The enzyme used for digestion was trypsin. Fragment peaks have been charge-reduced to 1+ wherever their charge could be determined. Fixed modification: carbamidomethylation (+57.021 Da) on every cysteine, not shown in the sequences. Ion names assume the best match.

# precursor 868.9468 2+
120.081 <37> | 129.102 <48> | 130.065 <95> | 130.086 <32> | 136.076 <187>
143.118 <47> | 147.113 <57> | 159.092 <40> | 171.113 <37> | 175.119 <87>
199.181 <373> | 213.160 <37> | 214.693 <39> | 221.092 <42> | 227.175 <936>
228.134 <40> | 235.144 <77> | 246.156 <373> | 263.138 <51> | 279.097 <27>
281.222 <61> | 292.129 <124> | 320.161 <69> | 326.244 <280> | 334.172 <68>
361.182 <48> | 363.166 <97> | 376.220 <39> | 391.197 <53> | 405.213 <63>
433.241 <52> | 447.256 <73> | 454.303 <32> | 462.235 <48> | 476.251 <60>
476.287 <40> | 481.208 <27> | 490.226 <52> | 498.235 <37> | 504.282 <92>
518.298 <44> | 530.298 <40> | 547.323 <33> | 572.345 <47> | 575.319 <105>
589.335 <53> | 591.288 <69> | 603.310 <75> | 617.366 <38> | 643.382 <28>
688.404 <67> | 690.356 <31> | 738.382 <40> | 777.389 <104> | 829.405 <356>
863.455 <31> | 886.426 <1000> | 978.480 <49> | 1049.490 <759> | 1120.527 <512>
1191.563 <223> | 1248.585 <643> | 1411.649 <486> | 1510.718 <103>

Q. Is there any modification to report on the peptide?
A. No, nothing to report.

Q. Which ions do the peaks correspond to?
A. y1 = 175.119, y2 = 246.156, y3 = 361.182, y4 = 490.226, y5 = 603.310, y7 = 829.405, y8 = 886.426, y9 = 1049.490, y10 = 1120.527, y11 = 1191.563, y12 = 1248.585, y13 = 1411.649, y14 = 1510.718, b2 = 227.175, b3 = 326.244, b6 = 617.366, b7 = 688.404, a2 = 199.181, internal-LV = 213.160, internal-YG = 221.092, internal-VY-CO = 235.144, internal-VY = 263.138, internal-YGA = 292.129, internal-VYG = 320.161, internal-YGAA = 363.166, internal-LVY = 376.220, internal-VYGA = 391.197, immonium Y = 136.076

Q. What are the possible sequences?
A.
* ILVYGAAYGPELEDAR [firm, 99%]